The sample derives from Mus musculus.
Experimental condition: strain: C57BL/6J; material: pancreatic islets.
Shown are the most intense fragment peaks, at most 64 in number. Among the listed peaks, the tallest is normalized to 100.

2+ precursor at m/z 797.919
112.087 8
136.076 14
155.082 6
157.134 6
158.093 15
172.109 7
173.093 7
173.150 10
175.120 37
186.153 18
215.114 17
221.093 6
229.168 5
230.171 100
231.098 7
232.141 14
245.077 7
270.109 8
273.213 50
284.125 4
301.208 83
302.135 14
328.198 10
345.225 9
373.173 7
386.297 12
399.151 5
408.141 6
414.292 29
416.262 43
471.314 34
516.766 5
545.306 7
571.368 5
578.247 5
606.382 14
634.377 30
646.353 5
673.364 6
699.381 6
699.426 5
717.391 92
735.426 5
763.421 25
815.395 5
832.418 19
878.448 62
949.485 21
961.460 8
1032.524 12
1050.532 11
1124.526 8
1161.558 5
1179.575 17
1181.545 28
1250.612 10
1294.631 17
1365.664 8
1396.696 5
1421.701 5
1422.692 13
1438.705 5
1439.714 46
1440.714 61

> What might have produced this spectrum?
- (tmt)-ALGYEN(deam)ATQ(deam)ALGR (prob. 99%)

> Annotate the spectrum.
immonium R-17 112.09 | immonium Y 136.08 | AT-18 internal 155.08 | y1-17 158.09 | AT internal 173.09 | y1 175.12 | y2-17 215.11 | GY internal 221.09 | tag ion 230.17 | TQ(deam) internal 231.10 | y2 232.14 | EN(deam) internal 245.08 | a1 273.21 | ATQ(deam)-18 internal 284.13 | b1 301.21 | ATQ(deam) internal 302.14 | y3-17 328.20 | y3 345.23 | ATQ(deam)A internal 373.17 | a2 386.30 | YEN(deam) internal 408.14 | b2 414.29 | y4 416.26 | b3 471.31 | y5 545.31 | a4 606.38 | b4 634.38 | y6 646.35 | y7-18 699.38 | y7 717.39 | a5 735.43 | b5 763.42 | y8-17 815.40 | y8 832.42 | b6 878.45 | b7 949.49 | y9 961.46 | b8-18 1032.52 | b8 1050.53 | y10 1124.53 | b9-18 1161.56 | b9 1179.58 | y11 1181.55 | b10 1250.61 | y12 1294.63